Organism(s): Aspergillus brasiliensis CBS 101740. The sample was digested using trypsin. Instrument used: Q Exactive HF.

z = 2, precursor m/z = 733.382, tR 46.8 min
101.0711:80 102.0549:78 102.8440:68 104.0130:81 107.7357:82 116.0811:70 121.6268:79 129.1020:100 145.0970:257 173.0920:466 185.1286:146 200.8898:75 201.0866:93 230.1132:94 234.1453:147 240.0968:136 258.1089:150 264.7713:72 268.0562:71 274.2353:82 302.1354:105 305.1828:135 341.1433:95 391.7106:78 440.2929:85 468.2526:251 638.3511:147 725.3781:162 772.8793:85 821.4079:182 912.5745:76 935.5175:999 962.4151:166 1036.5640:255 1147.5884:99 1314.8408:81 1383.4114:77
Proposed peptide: TAEQTPLSGLYASK - almost certain, 99%
Modified residues: none | Formula: C64H104N16O23 | Share of listed intensity explained: 68% | Bonds covered: 9 of 13 | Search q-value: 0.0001 | From protein: Aldehyde dehydrogenase (ASPBRDRAFT_194438, A0A1L9UPC5) | Measured neutral mass: 1464.749 Da | Order taken from the database: T1-A2, P6-L7, G9-L10, S13-K14
Assignments:
234.15,y2
305.18,y3
468.25,y4
638.35,y6
725.38,y7
935.52,y9
1036.56,y10
173.09,b2
302.14,b3
129.10,y1-H2O
1147.59,y11-NH3
145.10,a2
201.09,internal AE
230.11,internal QT
240.10,internal EQ-H2O
258.11,internal EQ
101.07,imm(Q)
102.05,imm(E)